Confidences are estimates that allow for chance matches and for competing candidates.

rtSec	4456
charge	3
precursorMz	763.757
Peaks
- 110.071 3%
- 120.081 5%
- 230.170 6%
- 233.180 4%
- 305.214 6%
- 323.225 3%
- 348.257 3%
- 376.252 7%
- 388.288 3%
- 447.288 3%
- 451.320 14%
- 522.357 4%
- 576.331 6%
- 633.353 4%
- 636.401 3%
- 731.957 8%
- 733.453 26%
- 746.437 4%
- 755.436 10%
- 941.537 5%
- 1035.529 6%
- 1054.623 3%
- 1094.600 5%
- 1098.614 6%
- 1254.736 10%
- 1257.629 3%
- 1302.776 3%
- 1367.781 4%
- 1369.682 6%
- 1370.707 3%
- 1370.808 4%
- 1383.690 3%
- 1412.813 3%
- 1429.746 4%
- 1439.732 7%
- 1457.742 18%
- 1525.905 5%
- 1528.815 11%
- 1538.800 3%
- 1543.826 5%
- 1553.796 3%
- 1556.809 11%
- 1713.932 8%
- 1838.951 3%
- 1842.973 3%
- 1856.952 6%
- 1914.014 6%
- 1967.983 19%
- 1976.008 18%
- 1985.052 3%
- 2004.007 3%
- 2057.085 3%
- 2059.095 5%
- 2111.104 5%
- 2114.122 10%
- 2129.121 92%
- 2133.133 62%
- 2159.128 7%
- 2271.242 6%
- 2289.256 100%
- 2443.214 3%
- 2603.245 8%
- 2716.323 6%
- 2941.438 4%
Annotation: none made
Proposed peptide: unknown
Neutral mass: 2288.249 Da

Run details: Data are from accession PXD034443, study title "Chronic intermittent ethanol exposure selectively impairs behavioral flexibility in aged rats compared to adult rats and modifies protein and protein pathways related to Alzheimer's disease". Material from Rattus norvegicus was analysed. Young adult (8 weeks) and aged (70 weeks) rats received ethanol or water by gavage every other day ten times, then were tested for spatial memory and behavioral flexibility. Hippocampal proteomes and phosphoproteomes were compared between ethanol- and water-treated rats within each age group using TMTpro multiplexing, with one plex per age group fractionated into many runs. Recorded for this sample: material: hippocampus; time: aged (70 weeks old at start); tmt mix: ethanol gavage and water gavage rats; fraction: 2. The protease here was trypsin. MS used: Q Exactive HF.